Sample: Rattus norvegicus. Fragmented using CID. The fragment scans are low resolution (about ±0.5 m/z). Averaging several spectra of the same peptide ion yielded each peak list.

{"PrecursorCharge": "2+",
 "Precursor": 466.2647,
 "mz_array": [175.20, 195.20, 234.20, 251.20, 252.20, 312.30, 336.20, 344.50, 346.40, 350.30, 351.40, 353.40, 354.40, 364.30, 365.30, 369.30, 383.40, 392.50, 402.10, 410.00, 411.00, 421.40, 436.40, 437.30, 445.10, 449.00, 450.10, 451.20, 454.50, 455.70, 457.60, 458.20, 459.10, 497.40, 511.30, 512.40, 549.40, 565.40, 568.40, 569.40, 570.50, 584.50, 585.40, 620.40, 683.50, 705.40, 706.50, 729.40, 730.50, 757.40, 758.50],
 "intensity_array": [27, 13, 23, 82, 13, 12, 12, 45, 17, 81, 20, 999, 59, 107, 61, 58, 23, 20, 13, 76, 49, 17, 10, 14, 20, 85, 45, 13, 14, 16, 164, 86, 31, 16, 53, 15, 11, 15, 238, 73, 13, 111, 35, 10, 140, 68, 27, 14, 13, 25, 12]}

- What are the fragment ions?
  175.20 y(1) +R
383.40 y(3) +AH
511.30 y(5) +GA
568.40 y(6) +G
705.40 y(7) +H
353.40 y(7)++
410.00 y(8)++ +L
364.30 b(3) +ILH
757.40 b(8)
457.60 precursor-H2O++
458.20 precursor-NH3++
512.40 y(5) isotope
569.40 y(6) isotope
706.50 y(7) isotope
758.50 b(8) isotope

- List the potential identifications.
  ILHGGAAHR
Confidence: 0.99

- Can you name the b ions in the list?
  b3 and b8.

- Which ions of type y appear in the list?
  y1, y3, y5, y6, y7 and y8.